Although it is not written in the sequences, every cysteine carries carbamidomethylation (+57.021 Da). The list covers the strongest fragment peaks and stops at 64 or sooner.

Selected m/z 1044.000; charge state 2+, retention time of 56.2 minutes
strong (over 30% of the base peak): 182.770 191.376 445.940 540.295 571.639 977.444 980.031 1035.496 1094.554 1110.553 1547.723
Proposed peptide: GSYVGNRQDGVEAVDFFAR
ID confidence: low
Peak identities:
540.295,y4
977.444,b9
1035.496,precursor-NH3 2+
1110.553,y10
1547.723,b15

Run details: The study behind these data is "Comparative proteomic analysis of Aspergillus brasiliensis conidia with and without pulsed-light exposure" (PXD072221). Taxonomy: Aspergillus brasiliensis CBS 101740. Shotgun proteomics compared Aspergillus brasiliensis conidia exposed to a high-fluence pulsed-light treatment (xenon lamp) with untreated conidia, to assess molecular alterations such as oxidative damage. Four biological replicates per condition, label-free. Sample conditions: strain: CBS 101740; material: conidia; treatment: pulsed light; dose: 1.24 J/cm2. Enzyme: trypsin. Instrument used: Q Exactive HF.